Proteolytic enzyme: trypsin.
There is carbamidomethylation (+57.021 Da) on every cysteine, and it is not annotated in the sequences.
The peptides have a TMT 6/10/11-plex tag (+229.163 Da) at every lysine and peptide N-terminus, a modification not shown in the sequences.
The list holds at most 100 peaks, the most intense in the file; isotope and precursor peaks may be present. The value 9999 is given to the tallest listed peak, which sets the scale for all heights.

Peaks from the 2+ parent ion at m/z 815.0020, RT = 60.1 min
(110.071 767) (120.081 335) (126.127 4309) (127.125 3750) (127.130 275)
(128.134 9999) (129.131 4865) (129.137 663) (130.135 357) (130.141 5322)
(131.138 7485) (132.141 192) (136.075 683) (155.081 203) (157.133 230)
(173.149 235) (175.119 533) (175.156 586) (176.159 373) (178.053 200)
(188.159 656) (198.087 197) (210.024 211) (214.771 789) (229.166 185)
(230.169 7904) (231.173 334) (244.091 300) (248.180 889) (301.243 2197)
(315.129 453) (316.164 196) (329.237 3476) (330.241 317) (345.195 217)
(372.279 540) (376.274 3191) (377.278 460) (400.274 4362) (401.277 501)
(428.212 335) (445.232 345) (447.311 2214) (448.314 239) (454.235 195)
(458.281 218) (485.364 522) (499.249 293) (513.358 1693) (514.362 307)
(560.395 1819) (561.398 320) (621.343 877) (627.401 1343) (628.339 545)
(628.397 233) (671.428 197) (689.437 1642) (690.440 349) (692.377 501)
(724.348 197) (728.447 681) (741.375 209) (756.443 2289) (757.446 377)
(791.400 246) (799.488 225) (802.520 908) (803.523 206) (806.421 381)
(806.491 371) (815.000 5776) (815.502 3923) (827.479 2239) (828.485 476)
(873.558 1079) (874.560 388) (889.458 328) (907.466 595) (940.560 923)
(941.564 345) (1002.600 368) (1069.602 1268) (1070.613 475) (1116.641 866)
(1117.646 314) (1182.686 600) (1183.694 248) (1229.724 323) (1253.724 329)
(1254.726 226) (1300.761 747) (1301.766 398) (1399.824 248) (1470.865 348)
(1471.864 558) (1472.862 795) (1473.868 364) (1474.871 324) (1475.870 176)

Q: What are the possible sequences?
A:
#1 VAINEAIELAK: 99%

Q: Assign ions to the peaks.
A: 376.274 [y1] | 447.311 [y2] | 560.395 [y3] | 689.437 [y4] | 802.520 [y5] | 873.558 [y6] | 1002.600 [y7] | 1116.641 [y8] | 1229.724 [y9] | 1300.761 [y10] | 329.237 [b1] | 400.274 [b2] | 513.358 [b3] | 627.401 [b4] | 756.443 [b5] | 827.479 [b6] | 940.560 [b7] | 1069.602 [b8] | 1182.686 [b9] | 1253.724 [b10] | 671.428 [y4-H2O] | 301.243 [a1] | 372.279 [a2] | 485.364 [a3] | 728.447 [a5] | 799.488 [a6] | 806.491 [p-NH3 2+] | 815.000 [p 2+] | 244.091 [internal NE] | 315.129 [internal NEA] | 428.212 [internal AINE] | 230.169 [cleaved tag] | 126.127 [reporter] | 127.125 [reporter] | 127.130 [reporter] | 128.134 [reporter] | 129.131 [reporter] | 129.137 [reporter] | 130.135 [reporter] | 130.141 [reporter] | 131.138 [reporter] | 132.141 [reporter isotope] | 231.173 [cleaved tag isotope] | 330.241 [b1 isotope] | 377.278 [y1 isotope] | 401.277 [b2 isotope] | 448.314 [y2 isotope] | 514.362 [b3 isotope] | 561.398 [y3 isotope] | 690.440 [y4 isotope] | 757.446 [b5 isotope] | 803.523 [y5 isotope] | 815.502 [p 2+ isotope] | 828.485 [b6 isotope] | 874.560 [y6 isotope] | 941.564 [b7 isotope] | 1070.613 [b8 isotope] | 1117.646 [y8 isotope] | 1183.694 [b9 isotope] | 1254.726 [b10 isotope] | 1301.766 [y10 isotope]
Apparently also in the isolation window: DLYANTVLSGGTTMYPGIADR [z=3] - 175.119 [y1] | 458.281 [b2] | 621.343 [b3] | 628.339 [y6] | 692.377 [b4] | 791.400 [y7] | 806.421 [b5] | 907.466 [b6]